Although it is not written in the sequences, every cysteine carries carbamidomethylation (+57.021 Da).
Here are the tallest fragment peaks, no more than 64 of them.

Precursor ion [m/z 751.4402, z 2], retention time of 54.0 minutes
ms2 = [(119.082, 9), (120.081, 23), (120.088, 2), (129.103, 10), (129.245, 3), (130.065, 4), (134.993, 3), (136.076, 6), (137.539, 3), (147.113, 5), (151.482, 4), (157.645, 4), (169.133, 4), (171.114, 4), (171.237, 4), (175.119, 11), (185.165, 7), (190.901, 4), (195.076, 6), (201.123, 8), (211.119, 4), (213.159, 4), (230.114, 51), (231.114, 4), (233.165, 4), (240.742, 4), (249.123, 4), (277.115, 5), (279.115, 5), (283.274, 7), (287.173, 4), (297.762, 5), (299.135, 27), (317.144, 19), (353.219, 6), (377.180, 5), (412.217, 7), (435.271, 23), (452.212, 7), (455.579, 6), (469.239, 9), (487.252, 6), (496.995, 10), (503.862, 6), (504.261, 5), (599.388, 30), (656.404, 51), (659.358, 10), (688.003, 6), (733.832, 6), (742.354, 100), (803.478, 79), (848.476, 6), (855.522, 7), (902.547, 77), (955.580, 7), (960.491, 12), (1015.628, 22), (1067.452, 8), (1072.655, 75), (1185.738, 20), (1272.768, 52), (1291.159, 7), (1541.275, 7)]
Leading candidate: TQSLGIVFGPTLLR (confidence 0.99)
Molecular formula: C69H116N18O19
Calculated mass: 1500.8664 Da
Share of listed intensity explained: 62%
Bonds covered: 9 of 13
Protein: Rho GTPase-activating protein 15 (ARHGAP15, Q53QZ3)
Protein positions: 427-440
Residues the ladder does not order: T1-Q2, P10-L13
What each peak is: immonium F (120.081); int LG (171.114); y1 (175.119); int IV-CO (185.165); int SL (201.123); int IV (213.159); b2 (230.114); b3-H2O (299.135); b3 (317.144); b4-H2O (412.217); b5-H2O (469.239); b5 (487.252); y5 (599.388); y6 (656.404); y7 (803.478); y8 (902.547); y9 (1015.628); y10 (1072.655); y11 (1185.738); y12 (1272.768)

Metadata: Sample organism: Homo sapiens. Fragmentation was carried out by HCD.